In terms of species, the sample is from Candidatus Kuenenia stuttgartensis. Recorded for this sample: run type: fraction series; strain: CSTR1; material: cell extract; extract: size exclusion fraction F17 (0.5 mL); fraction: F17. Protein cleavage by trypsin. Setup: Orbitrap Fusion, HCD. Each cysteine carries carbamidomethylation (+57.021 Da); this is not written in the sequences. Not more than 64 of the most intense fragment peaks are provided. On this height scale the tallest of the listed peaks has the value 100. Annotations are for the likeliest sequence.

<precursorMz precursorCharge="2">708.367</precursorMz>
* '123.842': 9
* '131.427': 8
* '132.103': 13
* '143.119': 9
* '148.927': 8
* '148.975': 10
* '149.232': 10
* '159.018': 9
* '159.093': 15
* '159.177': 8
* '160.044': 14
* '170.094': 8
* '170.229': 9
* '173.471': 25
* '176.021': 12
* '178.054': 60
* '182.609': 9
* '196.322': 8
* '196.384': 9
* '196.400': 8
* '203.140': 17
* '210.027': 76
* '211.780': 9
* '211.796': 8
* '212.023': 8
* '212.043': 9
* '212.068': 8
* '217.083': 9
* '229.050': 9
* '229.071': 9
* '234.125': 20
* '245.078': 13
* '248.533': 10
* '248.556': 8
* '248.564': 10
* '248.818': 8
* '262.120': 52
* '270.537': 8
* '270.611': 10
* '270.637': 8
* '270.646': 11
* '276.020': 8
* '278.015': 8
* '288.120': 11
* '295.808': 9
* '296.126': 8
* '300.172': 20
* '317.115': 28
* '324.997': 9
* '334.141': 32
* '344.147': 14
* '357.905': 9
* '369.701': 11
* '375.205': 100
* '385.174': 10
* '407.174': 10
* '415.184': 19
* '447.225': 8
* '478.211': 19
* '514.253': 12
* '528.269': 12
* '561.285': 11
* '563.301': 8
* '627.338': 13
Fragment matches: 132.103 -> y1 +L; 203.140 -> y2 +A; 415.184 -> b4; 514.253 -> b5 +V; 627.338 -> b6 +L; 143.119 -> a2
Likeliest peptide: AVDEVLLEQSEAL - 90%
Molecular formula: C61H102N14O24; Calculated monoisotopic mass: 1414.7191 Da; Intensity explained: 9%; Observed mass: 1414.719 Da